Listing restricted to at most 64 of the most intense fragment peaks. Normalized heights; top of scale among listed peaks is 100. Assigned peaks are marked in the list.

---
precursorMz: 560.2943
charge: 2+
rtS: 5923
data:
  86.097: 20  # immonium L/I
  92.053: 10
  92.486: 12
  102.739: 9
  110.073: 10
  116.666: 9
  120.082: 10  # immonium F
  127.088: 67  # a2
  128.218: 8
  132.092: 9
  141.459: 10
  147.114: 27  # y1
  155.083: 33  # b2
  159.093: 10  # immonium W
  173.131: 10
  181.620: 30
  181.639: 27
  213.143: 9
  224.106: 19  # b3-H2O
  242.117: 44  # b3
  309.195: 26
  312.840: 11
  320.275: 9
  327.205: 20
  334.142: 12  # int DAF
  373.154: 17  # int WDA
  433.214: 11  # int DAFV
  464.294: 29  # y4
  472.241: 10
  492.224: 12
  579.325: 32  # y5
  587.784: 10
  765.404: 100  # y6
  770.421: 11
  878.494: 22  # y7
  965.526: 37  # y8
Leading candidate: GPSIWDAFVK
Confidence: confident, 99%
PTMs: none
Elemental formula: C54H78N12O14
Explained intensity: 65%
Bond coverage: 6 of 9
Neutral mass: 1118.574 Da

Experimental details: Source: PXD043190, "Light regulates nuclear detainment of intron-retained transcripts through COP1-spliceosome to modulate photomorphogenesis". Source species: Arabidopsis thaliana. Sample conditions: genotype: DCS1 overexpression (YFP tag); treatment: immunoprecipitation bait DCS1 (YFP tag). Protein cleavage by trypsin. The instrument in this experiment was Orbitrap Fusion; ions were fragmented by HCD.